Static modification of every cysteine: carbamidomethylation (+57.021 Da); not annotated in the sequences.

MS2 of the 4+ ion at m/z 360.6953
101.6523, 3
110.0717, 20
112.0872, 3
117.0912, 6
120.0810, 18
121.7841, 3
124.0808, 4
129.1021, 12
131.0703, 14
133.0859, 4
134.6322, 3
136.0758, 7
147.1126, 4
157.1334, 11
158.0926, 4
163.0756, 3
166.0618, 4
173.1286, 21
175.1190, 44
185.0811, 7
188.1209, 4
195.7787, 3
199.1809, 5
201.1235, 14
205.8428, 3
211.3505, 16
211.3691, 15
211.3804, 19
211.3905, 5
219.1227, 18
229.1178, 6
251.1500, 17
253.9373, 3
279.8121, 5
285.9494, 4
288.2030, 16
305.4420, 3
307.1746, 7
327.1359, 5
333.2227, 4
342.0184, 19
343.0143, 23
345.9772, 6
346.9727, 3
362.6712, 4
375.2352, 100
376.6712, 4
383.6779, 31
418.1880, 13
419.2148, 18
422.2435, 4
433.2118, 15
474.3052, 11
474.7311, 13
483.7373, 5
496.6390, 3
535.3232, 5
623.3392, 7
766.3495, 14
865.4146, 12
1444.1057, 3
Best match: LHN[Deamidated]RDEVTVSLR, 95%
Molecular formula: C60H102N20O21
Error: -0.5 ppm
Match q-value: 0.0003
Organism: Cupriavidus necator
Peak annotations: 110.0717 -> imm(H) | 112.0872 -> imm(R-NH3) | 158.0926 -> y1-NH3 | 173.1286 -> internal-VT-CO | 175.1190 -> y1 | 188.1209 -> y3++ | 201.1235 -> internal-VT | 229.1178 -> internal-EV | 251.1500 -> b2 | 288.2030 -> y2 | 375.2352 -> y3 | 383.6779 -> b6++ | 433.2118 -> b7++ | 474.3052 -> y4 | 474.7311 -> b8-H2O++ | 483.7373 -> b8++ | 766.3495 -> b6 | 865.4146 -> b7

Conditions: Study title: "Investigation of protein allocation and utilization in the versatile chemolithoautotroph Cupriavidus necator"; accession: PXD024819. Sample origin: Cupriavidus necator H16. Sample details: strain: H16 (DSM 428); genome: GCA_000009285.2; material: whole cells; setting: chemostat steady state; medium: minimal medium, ammonium limitation (fructose carbon source); dilution rate: 0.25 per hour. The enzyme used for digestion was trypsin. Acquired on Q Exactive HF with HCD.